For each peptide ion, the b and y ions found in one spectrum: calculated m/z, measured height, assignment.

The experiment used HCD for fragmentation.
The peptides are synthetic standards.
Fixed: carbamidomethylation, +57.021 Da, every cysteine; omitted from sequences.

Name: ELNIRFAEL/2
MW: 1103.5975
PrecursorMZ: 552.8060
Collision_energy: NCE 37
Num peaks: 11
132.102 67 y1
243.134 57 b2
357.177 8 b3
626.362 17 b5
635.351 45 y5
748.435 35 y6
773.430 9 b6
844.468 22 b7
862.478 100 y7
973.510 21 b8
975.562 8 y8

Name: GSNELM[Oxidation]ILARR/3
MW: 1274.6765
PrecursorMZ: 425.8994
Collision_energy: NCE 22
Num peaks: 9
145.061 16 b2
258.174 1 y4^2
259.104 1 b3
314.716 4 y5^2
388.146 3 b4
388.234 21 y6^2
444.776 46 y7^2
509.297 44 y8^2
566.319 100 y9^2

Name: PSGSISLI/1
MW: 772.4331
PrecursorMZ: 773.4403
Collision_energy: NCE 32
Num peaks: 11
132.102 1 y1
185.092 16 b2
242.114 24 b3
245.186 6 y2
329.146 100 b4
332.218 3 y3
442.230 38 b5
445.302 2 y4
529.262 42 b6
642.346 25 b7
676.388 2 y7

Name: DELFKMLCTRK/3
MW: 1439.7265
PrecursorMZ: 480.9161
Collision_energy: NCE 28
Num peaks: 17
147.113 2 y1
245.077 38 b2
282.650 2 y4^2
339.192 2 y5^2
358.161 5 b3
404.262 4 y3
404.712 4 y6^2
468.760 18 y7^2
505.229 1 b4
542.294 56 y8^2
564.292 11 y4
598.836 100 y9^2
663.357 4 y10^2
677.376 6 y5
764.365 3 b6
808.417 10 y6
936.512 2 y7

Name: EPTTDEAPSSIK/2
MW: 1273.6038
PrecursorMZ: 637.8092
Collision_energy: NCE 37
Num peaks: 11
147.113 29 y1
227.103 2 b2
260.197 15 y2
347.229 18 y3
434.261 11 y4
531.314 100 y5
602.351 40 y6
731.393 28 y7
846.420 41 y8
947.468 21 y9
1048.516 16 y10

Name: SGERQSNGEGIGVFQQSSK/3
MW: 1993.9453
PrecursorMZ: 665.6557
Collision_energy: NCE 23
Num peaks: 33
147.113 2 y1
234.145 4 y2
321.177 6 y3
362.685 9 y6^2
408.683 2 b8^2
412.219 4 y7^2
440.730 11 y8^2
449.235 6 y4
473.205 13 b9^2
497.272 8 y9^2
501.715 37 b10^2
525.783 9 y10^2
558.263 24 b5
577.294 12 y5
586.768 25 b12^2
618.815 2 y12^2
636.302 18 b13^2
645.295 2 b6
709.837 3 b14^2
724.362 51 y6
759.338 5 b7
773.866 3 b15^2
816.359 3 b8
823.431 17 y7
837.895 3 b16^2
880.452 100 y8
945.402 14 b9
993.536 4 y9
1002.424 34 b10
1050.558 12 y10
1115.508 10 b11
1172.529 6 b12
1271.597 2 b13

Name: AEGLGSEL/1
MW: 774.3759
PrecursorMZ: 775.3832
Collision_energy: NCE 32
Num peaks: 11
201.087 32 b2
258.108 100 b3
261.145 10 y2
348.177 5 y3
371.193 12 b4
405.198 9 y4
428.214 8 b5
515.246 6 b6
518.282 6 y5
575.304 10 y6
644.289 8 b7

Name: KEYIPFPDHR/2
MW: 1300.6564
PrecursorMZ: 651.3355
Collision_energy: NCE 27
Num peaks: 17
175.119 6 y1
258.145 13 b2
312.178 57 y2
384.693 3 y6^2
421.208 7 b3
524.258 5 y4
534.292 36 b4
587.288 2 y9^2
631.345 1 b5
671.326 2 y5
768.379 100 y6
778.413 2 b6
881.463 8 y7
990.493 24 b8
1044.526 16 y8
1127.552 1 b9
1173.569 11 y9

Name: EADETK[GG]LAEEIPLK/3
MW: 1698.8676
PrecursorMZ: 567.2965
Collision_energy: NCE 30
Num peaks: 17
147.113 11 y1
201.087 11 b2
260.197 5 y2
316.114 2 b3
357.250 100 y3
400.232 2 y7^2
445.157 2 b4
451.217 2 b7^2
470.334 17 y4
577.843 7 y9^2
599.376 25 y5
628.366 10 y10^2
728.419 58 y6
785.920 2 y13^2
788.342 4 b6
799.456 69 y7
912.540 22 y8

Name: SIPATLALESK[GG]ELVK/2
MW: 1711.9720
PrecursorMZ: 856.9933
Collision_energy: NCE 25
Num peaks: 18
147.113 3 y1
201.123 2 b2
246.181 2 y2
359.265 1 y3
470.261 1 b5
488.308 2 y4
654.382 1 b7
672.890 2 y11^2
730.446 2 y5
756.935 100 y13^2
817.478 6 y6
946.520 8 y7
1059.604 9 y8
1130.642 11 y9
1243.726 4 y10
1344.773 3 y11
1415.810 1 y12
1512.863 4 y13

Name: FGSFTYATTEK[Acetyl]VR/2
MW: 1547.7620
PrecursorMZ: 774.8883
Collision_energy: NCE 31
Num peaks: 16
175.119 10 y1
205.097 19 b2
274.187 4 y2
292.129 25 b3
444.293 9 y3
540.245 4 b5
573.336 9 y4
674.383 26 y5
703.309 2 b6
775.431 72 y6
846.468 100 y7
1009.531 96 y8
1110.579 74 y9
1257.647 13 y10
1344.679 6 y11
1401.701 6 y12